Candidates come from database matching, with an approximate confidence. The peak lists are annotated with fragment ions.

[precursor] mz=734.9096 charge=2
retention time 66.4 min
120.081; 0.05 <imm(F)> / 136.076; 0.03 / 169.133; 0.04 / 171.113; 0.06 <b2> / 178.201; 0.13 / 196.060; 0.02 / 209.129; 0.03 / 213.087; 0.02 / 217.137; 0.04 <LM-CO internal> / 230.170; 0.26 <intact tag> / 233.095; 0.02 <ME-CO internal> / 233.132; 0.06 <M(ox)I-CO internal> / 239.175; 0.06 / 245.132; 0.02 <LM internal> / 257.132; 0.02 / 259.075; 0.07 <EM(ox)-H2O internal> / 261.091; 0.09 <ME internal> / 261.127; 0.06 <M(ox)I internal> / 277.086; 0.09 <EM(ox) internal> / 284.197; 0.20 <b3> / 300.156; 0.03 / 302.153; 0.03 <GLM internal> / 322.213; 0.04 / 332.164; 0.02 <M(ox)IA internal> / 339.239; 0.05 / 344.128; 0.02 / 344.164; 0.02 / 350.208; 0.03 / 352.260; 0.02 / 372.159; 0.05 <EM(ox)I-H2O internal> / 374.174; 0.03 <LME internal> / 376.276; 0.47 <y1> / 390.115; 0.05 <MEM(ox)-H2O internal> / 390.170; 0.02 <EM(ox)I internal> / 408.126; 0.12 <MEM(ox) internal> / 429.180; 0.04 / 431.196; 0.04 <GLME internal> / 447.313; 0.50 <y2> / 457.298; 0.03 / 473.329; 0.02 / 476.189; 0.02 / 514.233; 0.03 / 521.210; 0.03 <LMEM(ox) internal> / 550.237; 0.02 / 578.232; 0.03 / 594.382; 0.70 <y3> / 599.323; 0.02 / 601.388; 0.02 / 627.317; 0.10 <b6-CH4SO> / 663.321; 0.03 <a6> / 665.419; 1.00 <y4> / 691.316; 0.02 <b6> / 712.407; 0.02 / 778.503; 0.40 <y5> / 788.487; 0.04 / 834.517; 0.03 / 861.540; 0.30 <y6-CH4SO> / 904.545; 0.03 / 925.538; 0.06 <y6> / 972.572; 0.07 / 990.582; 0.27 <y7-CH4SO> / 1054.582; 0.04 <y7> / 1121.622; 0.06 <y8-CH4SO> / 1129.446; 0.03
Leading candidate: LGLMEM(ox)IAFAK(tmt)
Estimated probability: 99%
PTMs: oxidation on M6 and a TMT 6/10/11-plex tag on K11
Formula: C64[13C]4H114N13[15N]O17S2
Matched intensity: 84%
Cleavages seen: 9 of 10
Neutral mass: 1467.805 Da
Stretches of unproven order: L1-G2

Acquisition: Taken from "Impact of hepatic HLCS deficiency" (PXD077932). Sample organism: Mus musculus. Sample details: run type: fraction series; material: liver; genotype: Hlcs floxed; time: 24 h fasted; tmt mix: eGFP-injected control and iCre-injected Hlcs liver knockout; fraction: 8. Proteins were subjected to digestion with trypsin. Instrument and fragmentation method: Orbitrap Fusion Lumos, HCD.